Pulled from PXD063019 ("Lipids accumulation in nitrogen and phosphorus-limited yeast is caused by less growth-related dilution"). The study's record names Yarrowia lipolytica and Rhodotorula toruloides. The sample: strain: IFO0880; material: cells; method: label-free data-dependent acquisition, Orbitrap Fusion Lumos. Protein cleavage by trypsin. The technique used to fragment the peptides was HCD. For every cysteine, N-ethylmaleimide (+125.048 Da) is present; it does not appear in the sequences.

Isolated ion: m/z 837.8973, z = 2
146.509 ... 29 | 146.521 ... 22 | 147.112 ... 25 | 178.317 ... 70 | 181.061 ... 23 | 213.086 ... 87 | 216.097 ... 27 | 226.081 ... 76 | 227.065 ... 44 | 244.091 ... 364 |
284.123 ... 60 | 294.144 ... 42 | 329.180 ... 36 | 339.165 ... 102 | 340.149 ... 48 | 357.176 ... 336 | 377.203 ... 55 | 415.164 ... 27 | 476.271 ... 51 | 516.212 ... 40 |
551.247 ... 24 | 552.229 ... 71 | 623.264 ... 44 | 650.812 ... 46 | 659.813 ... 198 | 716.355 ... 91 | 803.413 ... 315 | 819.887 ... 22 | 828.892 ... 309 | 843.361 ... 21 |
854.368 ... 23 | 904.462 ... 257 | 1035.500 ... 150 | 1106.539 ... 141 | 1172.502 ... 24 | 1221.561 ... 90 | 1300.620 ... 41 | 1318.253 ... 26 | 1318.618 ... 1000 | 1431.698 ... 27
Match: QDLPDAMTPTEVTEK
Assignment confidence: high
Not ruled out: -
PTMs: none | Calculated monoisotopic mass: 1673.7818 Da | Intensity explained: 94% | Backbone bonds with an ion: 10 of 14
Identified fragments:
146.509 ... 29 <unknown> | 146.521 ... 22 <unknown> | 147.112 ... 25 <y1> | 178.317 ... 70 <unknown> | 181.061 ... 23 <unknown> | 213.086 ... 87 <int(PD)> | 216.097 ... 27 <a2> | 226.081 ... 76 <b2-18> | 227.065 ... 44 <b2-17> | 244.091 ... 364 <b2> |
284.123 ... 60 <int(PDA)> | 294.144 ... 42 <unknown> | 329.180 ... 36 <a3> | 339.165 ... 102 <b3-18> | 340.149 ... 48 <b3-17> | 357.176 ... 336 <b3> | 377.203 ... 55 <y3> | 415.164 ... 27 <int(PDAM)> | 476.271 ... 51 <y4> | 516.212 ... 40 <int(PDAMT)> |
551.247 ... 24 <b5-18> | 552.229 ... 71 <b5-17> | 623.264 ... 44 <b6-17> | 650.812 ... 46 <y12-18^2+> | 659.813 ... 198 <y12^2+> | 716.355 ... 91 <y13^2+> | 803.413 ... 315 <y7> | 819.887 ... 22 <unknown> | 828.892 ... 309 <parent-18^2+> | 843.361 ... 21 <unknown> |
854.368 ... 23 <b8-18> | 904.462 ... 257 <y8> | 1035.500 ... 150 <y9> | 1106.539 ... 141 <y10> | 1172.502 ... 24 <unknown> | 1221.561 ... 90 <y11> | 1300.620 ... 41 <y12-18> | 1318.253 ... 26 <unknown> | 1318.618 ... 1000 <y12> | 1431.698 ... 27 <y13>